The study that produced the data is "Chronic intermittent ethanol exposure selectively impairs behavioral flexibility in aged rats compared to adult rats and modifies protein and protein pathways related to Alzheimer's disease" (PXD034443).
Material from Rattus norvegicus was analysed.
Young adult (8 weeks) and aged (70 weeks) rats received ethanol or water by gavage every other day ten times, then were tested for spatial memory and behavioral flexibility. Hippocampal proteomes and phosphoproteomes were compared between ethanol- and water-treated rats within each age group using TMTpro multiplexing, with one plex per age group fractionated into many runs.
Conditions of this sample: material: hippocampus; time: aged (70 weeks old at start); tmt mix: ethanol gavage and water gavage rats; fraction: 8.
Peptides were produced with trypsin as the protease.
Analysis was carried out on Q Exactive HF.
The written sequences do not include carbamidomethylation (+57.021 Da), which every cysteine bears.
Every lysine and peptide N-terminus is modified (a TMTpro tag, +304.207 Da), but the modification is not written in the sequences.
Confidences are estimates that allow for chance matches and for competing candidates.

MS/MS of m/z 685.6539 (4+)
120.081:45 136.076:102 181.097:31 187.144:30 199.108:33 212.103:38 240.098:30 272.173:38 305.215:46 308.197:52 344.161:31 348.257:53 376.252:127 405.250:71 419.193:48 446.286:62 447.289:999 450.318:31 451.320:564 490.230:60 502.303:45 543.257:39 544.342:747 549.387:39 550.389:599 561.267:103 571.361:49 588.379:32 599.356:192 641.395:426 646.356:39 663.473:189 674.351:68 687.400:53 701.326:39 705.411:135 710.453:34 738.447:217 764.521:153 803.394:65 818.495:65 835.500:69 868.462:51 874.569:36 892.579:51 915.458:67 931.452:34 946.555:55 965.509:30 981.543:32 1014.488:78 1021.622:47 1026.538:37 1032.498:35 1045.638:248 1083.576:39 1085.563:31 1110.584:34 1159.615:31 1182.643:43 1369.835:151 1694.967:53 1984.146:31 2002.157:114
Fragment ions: 136.08 imm. Y, 181.10 internal-PT-H2O, 199.11 internal-PT, 305.22 whole tag, 308.20 internal-PPI, 348.26 a1, 376.25 b1, 405.25 internal-PPPI, 419.19 internal-PTYG, 447.29 b2, 451.32 y1, 490.23 internal-PTYGA, 502.30 internal-PPPPI, 544.34 b3, 550.39 y2, 561.27 internal-PTYGAA, 599.36 internal-PPPPPI, 641.40 b4, 663.47 y3, 710.45 a5, 738.45 b5, 764.52 y4, 835.50 b6, 874.57 y5-H2O, 892.58 y5, 1021.62 y6, 1045.64 b8, 1694.97 y13, 1984.15 y16-H2O, 2002.16 y16
Assignment: AAPPPPPIPTYGAALEQTLVK, very strong
Modified residues: only the fixed ones; Elemental formula: C116[13C]14H209N25[15N]4O34; Theoretical neutral mass: 2738.5868 Da; Bonds covered: 13 of 20; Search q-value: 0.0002; Protein: RNA binding protein fox-1 homolog (Rbfox3, A6HL63); Residues: 240-260; Protein's organism: Rattus norvegicus; Measured neutral mass: 2738.586 Da; Order not shown by the fragments: P7-I8, P9-L15